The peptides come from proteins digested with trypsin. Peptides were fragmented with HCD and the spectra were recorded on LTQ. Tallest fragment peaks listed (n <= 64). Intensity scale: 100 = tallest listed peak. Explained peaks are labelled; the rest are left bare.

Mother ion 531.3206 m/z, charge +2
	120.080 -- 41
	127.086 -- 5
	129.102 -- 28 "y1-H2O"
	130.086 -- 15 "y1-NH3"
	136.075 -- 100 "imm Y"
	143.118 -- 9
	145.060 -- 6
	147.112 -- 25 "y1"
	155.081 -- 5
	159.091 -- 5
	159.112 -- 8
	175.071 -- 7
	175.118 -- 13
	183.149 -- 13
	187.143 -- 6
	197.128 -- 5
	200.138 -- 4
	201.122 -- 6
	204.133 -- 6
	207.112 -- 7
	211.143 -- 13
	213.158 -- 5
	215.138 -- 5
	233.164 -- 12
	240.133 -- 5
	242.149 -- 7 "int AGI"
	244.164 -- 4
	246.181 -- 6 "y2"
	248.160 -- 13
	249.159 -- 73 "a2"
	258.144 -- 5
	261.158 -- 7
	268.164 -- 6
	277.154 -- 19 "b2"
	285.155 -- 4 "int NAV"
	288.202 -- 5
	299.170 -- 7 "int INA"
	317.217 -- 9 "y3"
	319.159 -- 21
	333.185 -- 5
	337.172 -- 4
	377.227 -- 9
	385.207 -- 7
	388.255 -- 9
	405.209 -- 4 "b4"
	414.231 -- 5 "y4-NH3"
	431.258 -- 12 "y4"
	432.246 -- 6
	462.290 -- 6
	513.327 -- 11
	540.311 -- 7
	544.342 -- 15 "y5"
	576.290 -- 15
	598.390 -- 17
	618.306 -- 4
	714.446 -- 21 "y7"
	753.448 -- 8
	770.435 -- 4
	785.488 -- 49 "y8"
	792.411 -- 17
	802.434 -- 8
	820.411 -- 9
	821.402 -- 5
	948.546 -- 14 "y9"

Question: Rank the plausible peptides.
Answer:
  IYAGIINAVK - 0.99

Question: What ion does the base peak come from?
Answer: Ion imm Y is the peak at m/z 136.075: the immonium ion of tyrosine.

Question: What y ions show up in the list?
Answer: y1, y2, y3, y4, y5, y7, y8 and y9.